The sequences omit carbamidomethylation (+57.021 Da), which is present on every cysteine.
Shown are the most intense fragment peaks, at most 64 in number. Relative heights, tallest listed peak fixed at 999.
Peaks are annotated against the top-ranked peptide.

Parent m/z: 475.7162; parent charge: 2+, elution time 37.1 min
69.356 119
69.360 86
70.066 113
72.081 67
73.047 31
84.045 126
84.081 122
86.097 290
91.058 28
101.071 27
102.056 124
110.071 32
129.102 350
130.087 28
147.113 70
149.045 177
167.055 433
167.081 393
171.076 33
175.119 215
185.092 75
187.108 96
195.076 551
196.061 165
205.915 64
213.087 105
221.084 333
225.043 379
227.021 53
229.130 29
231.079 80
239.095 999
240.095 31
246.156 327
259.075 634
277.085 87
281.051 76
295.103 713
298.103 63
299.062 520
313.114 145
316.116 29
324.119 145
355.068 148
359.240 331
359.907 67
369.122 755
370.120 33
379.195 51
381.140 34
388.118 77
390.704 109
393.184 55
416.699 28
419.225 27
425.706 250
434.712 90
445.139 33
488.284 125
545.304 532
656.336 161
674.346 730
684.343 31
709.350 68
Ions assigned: y1+ +R (175.12), y2+ +A (246.16), y3+ +L (359.24), y4+ +E (488.28), y5+ +G (545.30), y6+ +E (674.35), b2+ +EM(ox) (277.09), y2-NH3+ (229.13), y6-H2O+ (656.34), b2-CH4SO+ (213.09), b2-H2O+ (259.08), b3-H2O+ (388.12), b4-H2O+ (445.14), a1+ (102.06), internal EGE-H2O (298.10), internal EGE (316.12), imm E-H2O (84.05), imm L/I (86.10)
Proposed peptide: EM(ox)EGELAR
Posterior probability: 99%
Mods: oxidation on M2; Elemental formula: C37H63N11O16S; Precursor mass error: +0.4 ppm; Intensity explained: 33%; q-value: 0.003; Species: Mus musculus; Observed mass: 949.418 Da; Order taken from the database: E1-M2

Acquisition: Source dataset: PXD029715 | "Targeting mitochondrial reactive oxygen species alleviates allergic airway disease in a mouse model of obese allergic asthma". Species listed for the study: Bos taurus and Mus musculus. Lung lysate with NEM and DCP-Bio1; Neutravidin pull-down of sulfenylated proteins; short SDS-PAGE, in-gel trypsin digestion; EASY-nLC 1200 C18 150 min gradient; Q Exactive Plus DDA Top10 HCD. Protein digestion was performed with trypsin. Source instrument: Q Exactive Plus.